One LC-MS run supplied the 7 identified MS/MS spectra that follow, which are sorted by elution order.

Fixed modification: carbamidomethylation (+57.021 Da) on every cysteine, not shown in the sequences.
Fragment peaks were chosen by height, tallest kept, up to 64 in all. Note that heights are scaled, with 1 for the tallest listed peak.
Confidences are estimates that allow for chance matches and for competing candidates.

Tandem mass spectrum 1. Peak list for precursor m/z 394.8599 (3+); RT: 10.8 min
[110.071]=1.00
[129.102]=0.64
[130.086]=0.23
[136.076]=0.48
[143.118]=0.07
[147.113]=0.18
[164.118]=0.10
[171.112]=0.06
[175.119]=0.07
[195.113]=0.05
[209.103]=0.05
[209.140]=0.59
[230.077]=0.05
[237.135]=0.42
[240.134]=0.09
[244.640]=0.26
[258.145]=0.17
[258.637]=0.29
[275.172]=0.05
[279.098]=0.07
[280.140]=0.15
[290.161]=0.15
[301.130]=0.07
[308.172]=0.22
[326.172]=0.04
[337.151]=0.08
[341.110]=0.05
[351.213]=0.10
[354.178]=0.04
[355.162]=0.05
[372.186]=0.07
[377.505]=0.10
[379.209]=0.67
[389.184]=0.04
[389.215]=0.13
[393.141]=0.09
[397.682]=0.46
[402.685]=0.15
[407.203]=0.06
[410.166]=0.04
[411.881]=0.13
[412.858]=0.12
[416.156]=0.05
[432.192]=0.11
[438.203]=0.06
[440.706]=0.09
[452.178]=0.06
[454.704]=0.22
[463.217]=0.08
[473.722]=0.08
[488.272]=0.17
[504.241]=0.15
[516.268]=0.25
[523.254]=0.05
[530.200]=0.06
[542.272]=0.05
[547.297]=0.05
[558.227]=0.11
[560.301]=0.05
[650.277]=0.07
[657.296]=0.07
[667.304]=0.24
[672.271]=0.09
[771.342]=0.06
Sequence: HVAAHYDNQK (prob. 99%)
Precursor error: +0.1 ppm
Order not fixed by the main ion series: none
Fragment annotation: 110.071 (immonium H), 379.209 (b4), 129.102 (y1-H2O), 209.140 (a2), 136.076 (immonium Y), 397.682 (b7++), 237.135 (b2), 258.637 (b5++), 516.268 (b5), 667.304 (y5), 130.086 (y1-NH3), 454.704 (b8++), 308.172 (b3), 147.113 (y1), 258.145 (y2-NH3), 488.272 (a5), 290.161 (b3-H2O), 402.685 (y6++), 504.241 (y4), 280.140 (int(AAH)), 389.215 (y3), 351.213 (a4), 393.141 (int(YDN)), 473.722 (y8++), 301.130 (int(HY)), 143.118 (int(VA-CO)), 650.277 (y5-NH3), 279.098 (int(YD)), 372.186 (y3-NH3), 171.112 (int(VA)), 530.200 (int(HYDN)), 438.203 (y7++), 275.172 (y2), 209.103 (int(AH)), 416.156 (int(HYD)), 195.113 (y3++), 523.254 (y9++), 230.077 (int(DN)), 389.184 (precursor-NH3+++)

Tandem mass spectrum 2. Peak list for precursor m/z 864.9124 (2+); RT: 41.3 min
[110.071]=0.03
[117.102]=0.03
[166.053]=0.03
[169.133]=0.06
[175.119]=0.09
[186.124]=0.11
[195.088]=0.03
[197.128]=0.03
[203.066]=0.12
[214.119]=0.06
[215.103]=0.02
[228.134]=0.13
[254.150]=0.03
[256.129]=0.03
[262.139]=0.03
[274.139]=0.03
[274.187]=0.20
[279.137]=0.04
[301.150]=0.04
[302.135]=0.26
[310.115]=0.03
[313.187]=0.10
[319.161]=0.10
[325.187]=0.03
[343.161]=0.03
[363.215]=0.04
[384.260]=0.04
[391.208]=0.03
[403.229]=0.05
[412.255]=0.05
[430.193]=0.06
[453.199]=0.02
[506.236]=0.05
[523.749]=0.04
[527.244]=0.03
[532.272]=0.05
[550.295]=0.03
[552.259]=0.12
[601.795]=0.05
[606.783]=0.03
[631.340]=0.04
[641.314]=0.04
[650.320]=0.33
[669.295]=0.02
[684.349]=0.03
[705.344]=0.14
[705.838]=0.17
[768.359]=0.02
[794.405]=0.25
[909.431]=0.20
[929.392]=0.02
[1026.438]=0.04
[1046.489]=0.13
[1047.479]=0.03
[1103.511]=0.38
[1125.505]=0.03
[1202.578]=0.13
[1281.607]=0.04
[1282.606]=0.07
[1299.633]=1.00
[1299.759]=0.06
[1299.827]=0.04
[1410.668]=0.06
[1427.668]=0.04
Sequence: SDVQPVGHDYVEEVR (prob. 99%)
Precursor error: -0.7 ppm
Taxon: Homo sapiens
Order not fixed by the main ion series: S1-D2
Fragment annotation: 1299.633 (y11), 1103.511 (y9), 650.320 (y11++), 302.135 (b3), 794.405 (y6), 909.431 (y7), 274.187 (y2), 705.838 (y12-NH3++), 705.344 (y12-H2O++), 1046.489 (y8), 1202.578 (y10), 228.134 (int(VQ)), 552.259 (y9++), 203.066 (b2), 175.119 (y1), 1282.606 (y11-NH3), 169.133 (int(PV-CO)), 1410.668 (y12-NH3), 430.193 (b4), 403.229 (y3), 532.272 (y4), 506.236 (int(PVGHD)), 601.795 (y10++), 631.340 (y5), 523.749 (y8++), 641.314 (y11-H2O++), 254.150 (int(PVG)), 110.071 (immonium H), 197.128 (int(PV)), 325.187 (int(VQP)), 391.208 (int(PVGH)), 195.088 (int(GH)), 310.115 (int(GHD)), 274.139 (a3), 343.161 (int(DVQ)), 527.244 (b5), 215.103 (int(DV)), 669.295 (int(PVGHDY))

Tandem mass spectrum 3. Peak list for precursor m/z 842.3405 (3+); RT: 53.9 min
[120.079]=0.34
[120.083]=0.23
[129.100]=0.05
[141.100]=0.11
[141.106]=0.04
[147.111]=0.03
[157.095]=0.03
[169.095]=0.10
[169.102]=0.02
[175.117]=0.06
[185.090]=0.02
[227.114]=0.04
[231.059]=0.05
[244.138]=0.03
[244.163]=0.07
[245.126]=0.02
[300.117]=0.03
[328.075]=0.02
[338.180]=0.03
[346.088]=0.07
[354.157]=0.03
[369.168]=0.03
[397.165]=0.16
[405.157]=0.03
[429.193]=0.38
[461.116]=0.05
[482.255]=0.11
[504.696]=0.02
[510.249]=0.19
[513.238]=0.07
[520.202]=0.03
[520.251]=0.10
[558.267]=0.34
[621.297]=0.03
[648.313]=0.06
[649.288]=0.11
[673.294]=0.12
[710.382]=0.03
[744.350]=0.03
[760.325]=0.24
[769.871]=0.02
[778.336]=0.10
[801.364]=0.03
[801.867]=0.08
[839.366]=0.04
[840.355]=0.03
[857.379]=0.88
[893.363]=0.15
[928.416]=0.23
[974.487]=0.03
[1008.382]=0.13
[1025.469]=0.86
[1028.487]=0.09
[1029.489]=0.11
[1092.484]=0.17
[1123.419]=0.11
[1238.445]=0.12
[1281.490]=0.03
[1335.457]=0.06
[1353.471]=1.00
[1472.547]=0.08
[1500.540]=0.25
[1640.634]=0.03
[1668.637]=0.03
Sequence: SRFEEEDDDDDFPAPSDGYYR (prob. 99%)
Precursor error: +2.3 ppm
Taxon: Homo sapiens
Order not fixed by the main ion series: S1-R2, F3-E4, G18-Y19
Fragment annotation: 1353.471 (b11), 857.379 (y7), 1025.469 (y9), 429.193 (y7++), 558.267 (y4), 120.079 (immonium F), 1500.540 (b12), 760.325 (y6), 928.416 (y8), 893.363 (b7), 1008.382 (b8), 1238.445 (b10), 673.294 (y5), 1123.419 (b9), 649.288 (b5), 778.336 (b6), 520.251 (b4), 1472.547 (a12), 346.088 (int(DDD)), 513.238 (y9++), 175.117 (y1), 1335.457 (b11-H2O), 231.059 (int(DD)), 461.116 (int(DDDD)), 227.114 (b2-NH3), 839.366 (y7-H2O), 300.117 (int(PSD)), 338.180 (y2), 1668.637 (b14), 621.297 (a5), 244.138 (b2), 1640.634 (a14), 840.355 (y7-NH3), 520.202 (int(PSDGY)), 504.696 (b8++)

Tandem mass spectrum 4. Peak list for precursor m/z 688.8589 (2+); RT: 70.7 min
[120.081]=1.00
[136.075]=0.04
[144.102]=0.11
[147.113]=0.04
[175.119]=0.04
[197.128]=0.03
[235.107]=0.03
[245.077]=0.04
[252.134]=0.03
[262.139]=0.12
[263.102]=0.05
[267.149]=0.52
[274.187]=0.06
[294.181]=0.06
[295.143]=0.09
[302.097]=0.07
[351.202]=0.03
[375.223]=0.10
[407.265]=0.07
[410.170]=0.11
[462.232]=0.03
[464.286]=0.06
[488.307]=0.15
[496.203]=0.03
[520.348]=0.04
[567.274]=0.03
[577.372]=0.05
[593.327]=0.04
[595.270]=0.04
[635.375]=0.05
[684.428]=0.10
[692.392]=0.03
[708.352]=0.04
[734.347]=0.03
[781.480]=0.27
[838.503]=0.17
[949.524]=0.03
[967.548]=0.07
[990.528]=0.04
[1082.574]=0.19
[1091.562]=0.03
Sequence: FFDEGPPVLLDK (prob. 99%)
Precursor error: +0.6 ppm
Taxon: Homo sapiens
Order not fixed by the main ion series: P7-V8
Fragment annotation: 120.081 (immonium F), 267.149 (a2), 781.480 (y7), 1082.574 (y10), 838.503 (y8), 488.307 (y4), 262.139 (y2), 410.170 (b3), 375.223 (y3), 684.428 (y6), 295.143 (b2), 407.265 (int(PPVL)), 967.548 (y9), 302.097 (int(DEG)), 294.181 (int(PPV)), 263.102 (int(FD)), 635.375 (int(PPVLLD)), 520.348 (int(PPVLL)), 245.077 (int(DE)), 147.113 (y1), 351.202 (int(GPPV)), 197.128 (int(PV)), 252.134 (int(GPP)), 235.107 (int(FD-CO))

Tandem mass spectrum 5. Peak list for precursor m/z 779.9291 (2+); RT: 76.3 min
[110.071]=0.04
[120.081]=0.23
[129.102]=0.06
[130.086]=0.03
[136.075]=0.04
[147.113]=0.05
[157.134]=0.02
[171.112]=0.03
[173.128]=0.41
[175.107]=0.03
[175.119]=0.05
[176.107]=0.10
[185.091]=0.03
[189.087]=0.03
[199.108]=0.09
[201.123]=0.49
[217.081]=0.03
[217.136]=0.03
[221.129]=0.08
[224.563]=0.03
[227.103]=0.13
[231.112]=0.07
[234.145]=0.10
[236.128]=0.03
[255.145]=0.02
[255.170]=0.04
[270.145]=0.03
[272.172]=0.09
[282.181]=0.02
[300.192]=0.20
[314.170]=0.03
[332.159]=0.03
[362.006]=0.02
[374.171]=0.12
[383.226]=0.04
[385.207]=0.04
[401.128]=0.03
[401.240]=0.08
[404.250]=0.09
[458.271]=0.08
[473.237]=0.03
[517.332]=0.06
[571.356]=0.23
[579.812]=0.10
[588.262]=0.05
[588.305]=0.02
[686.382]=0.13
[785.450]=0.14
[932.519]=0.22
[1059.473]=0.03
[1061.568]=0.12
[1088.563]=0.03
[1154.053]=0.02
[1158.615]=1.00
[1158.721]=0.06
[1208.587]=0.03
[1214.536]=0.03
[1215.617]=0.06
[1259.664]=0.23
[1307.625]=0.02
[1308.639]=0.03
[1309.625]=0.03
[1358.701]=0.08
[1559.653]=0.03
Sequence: SIVTPEFVDLSVPR (prob. 99%)
Precursor error: +2.2 ppm
Taxon: Homo sapiens
Order not fixed by the main ion series: S1-I2, S11-V12
Fragment annotation: 1158.615 (y10), 201.123 (b2), 173.128 (a2), 120.081 (immonium F), 1259.664 (y11), 571.356 (y5), 932.519 (y8), 300.192 (b3), 785.450 (y7), 686.382 (y6), 227.103 (int(PE)), 374.171 (int(PEF)), 1061.568 (y9), 579.812 (y10++), 272.172 (y2), 199.108 (int(TP)), 401.240 (b4), 458.271 (y4), 175.119 (y1), 383.226 (b4-H2O), 171.112 (int(TP-CO)), 473.237 (int(PEFV)), 282.181 (b3-H2O), 255.145 (y2-NH3)

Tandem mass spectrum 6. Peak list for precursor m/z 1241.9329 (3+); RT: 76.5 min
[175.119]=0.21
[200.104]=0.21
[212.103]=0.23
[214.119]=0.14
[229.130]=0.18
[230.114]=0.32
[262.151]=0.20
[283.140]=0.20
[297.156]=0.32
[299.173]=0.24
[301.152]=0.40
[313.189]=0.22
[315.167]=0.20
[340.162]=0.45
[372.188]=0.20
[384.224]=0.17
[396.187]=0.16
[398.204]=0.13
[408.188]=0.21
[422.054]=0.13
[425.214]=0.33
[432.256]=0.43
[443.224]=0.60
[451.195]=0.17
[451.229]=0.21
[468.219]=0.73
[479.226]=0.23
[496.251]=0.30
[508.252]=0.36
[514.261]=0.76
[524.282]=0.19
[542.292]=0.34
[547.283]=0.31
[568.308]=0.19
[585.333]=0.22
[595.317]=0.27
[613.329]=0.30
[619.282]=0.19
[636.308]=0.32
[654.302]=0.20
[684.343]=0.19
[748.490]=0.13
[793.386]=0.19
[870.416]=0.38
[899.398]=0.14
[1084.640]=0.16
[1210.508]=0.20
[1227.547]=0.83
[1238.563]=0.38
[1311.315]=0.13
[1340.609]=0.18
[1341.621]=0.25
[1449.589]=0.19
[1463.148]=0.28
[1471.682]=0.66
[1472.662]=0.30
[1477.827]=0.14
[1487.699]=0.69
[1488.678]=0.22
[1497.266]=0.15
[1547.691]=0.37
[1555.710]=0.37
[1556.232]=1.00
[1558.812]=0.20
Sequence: AAATQAVPAPNQQPEVFCNQIFINNEWHDAVSR at M+1 (prob. 90%)
Taxon: Homo sapiens
Order not fixed by the main ion series: P8-A9, P10-I21, F22-I23, N24-E26, A30-V31
Fragment annotation: 1227.547 (y10), 514.261 (b6), 468.219 (int(PNQQ)), 1487.699 (y12), 1471.682 (y24++), 443.224 (b5), 340.162 (int(PNQ)), 432.256 (y4), 301.152 (int(ATQ)), 870.416 (y7), 1555.710 (y26++), 508.252 (int(PAPNQ)), 425.214 (b5-H2O), 230.114 (int(TQ)), 636.308 (int(PAPNQQ)), 297.156 (b4-H2O), 547.283 (y5), 613.329 (b7), 496.251 (b6-H2O), 595.317 (b7-H2O), 299.173 (int(QAV)), 212.103 (int(PN)), 585.333 (a7), 200.104 (int(QA)), 175.119 (y1), 1210.508 (y10-NH3), 283.140 (int(APN)), 372.188 (int(AATQ)), 315.167 (b4), 262.151 (y2), 684.343 (y6), 214.119 (b3)

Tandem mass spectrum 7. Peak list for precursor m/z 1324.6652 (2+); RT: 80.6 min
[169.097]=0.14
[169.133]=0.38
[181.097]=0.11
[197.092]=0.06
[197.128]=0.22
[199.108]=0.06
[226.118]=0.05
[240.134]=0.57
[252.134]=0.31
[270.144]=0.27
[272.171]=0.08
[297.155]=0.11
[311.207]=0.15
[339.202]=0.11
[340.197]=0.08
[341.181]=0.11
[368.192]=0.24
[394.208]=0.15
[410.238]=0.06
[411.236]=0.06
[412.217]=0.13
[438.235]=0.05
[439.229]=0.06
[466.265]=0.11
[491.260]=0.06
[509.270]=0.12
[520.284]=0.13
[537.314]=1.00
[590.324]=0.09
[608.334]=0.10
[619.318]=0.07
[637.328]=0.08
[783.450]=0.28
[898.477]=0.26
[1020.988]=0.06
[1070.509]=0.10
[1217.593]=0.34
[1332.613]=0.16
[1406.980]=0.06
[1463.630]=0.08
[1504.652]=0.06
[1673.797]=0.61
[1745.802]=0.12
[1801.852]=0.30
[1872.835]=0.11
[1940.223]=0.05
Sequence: AAPVPTAPAAGAPLMDFGN(deam)DFVPPAPR (prob. 90%)
Precursor error: +2.0 ppm
Taxon: Homo sapiens
Order not fixed by the main ion series: A1-P3, P5-A7, P8-A10, G11-A12, P13-M15, F17-N19, F21-A25, P26-R27
Fragment annotation: 1673.797 (y15), 240.134 (b3), 169.133 (int(PV-CO)), 1217.593 (y11), 252.134 (int(PTA-H2O)), 1801.852 (y17), 783.450 (y7), 270.144 (int(PTA)), 898.477 (y8), 368.192 (int(PAAGA)), 197.128 (int(PV)), 1332.613 (y12), 311.207 (a4), 169.097 (int(AP)), 520.284 (y5-NH3), 509.270 (int(PTAPAA)), 339.202 (b4), 466.265 (int(PVPTA)), 341.181 (int(TAPA)), 181.097 (int(PT-H2O)), 297.155 (int(PAAG)), 608.334 (b7), 590.324 (b7-H2O), 272.171 (y2), 1020.988 (y20++), 199.108 (int(PT)), 438.235 (int(PTAPA)), 226.118 (int(GAP))

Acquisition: This one is from Homo sapiens. Recorded for this sample: clinical group: histologically normal; time: adult; material: retina; extract: basic reversed-phase peptide fractionation; method: basic reversed-phase fractionation, LTQ Orbitrap Elite; fraction: 16. Fragment ions were generated by HCD.